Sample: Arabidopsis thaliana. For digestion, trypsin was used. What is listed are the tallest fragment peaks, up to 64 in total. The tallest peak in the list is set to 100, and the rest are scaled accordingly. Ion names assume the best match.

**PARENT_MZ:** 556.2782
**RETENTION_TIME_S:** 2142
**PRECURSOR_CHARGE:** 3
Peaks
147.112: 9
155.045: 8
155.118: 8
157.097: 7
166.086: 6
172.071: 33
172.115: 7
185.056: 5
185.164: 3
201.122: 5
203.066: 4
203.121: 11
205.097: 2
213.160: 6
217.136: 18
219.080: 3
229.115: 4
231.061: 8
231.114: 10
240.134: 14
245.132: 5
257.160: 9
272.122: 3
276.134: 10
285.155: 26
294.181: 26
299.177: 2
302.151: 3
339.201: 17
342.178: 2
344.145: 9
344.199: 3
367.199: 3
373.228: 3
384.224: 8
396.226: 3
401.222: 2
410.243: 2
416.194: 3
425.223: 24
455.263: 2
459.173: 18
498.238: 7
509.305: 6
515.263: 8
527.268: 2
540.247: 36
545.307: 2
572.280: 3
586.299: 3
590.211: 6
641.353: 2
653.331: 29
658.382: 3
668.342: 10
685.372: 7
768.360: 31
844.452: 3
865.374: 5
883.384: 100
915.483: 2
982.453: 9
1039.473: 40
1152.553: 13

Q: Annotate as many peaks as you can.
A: 147.112 y1; 294.181 y2; 425.223 y3; 540.247 y4; 653.331 y5; 768.360 y6; 883.384 y7; 982.453 y8; 1039.473 y9; 1152.553 y10; 172.071 b2; 285.155 b3; 384.224 b4; 515.263 b5; 685.372 b7; 865.374 y7-H2O; 155.045 b2-NH3; 367.199 b4-NH3; 498.238 b5-NH3; 668.342 b7-NH3; 257.160 a3; 157.097 internal GV; 185.164 internal IV-CO; 201.122 internal DL-CO; 203.066 internal DD-CO; 203.121 internal VM-CO; 213.160 internal IV; 217.136 internal ML-CO; 229.115 internal DL; 231.061 internal DD; 231.114 internal VM; 245.132 internal ML; 272.122 internal GVD; 302.151 internal MLG; 344.145 internal DDL; 344.199 internal IVM; 401.222 internal VMLG; 459.173 internal DDLD

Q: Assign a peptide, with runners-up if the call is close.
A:
#1 GNIVMLGVDDLDMFK, firm

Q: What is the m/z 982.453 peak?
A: The identity of the m/z 982.453 peak is y8: the last 8 residues (VDDLDMFK), charge 1+.

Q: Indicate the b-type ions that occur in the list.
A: b2, b3, b4, b5 and b7.

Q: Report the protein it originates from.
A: Probable alpha,alpha-trehalose-phosphate synthase [UDP-forming] 11 (TPS11, Q9ZV48), residues 324 to 338 (not unique: other genes encoding it, 3).

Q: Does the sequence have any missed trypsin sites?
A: No site was missed.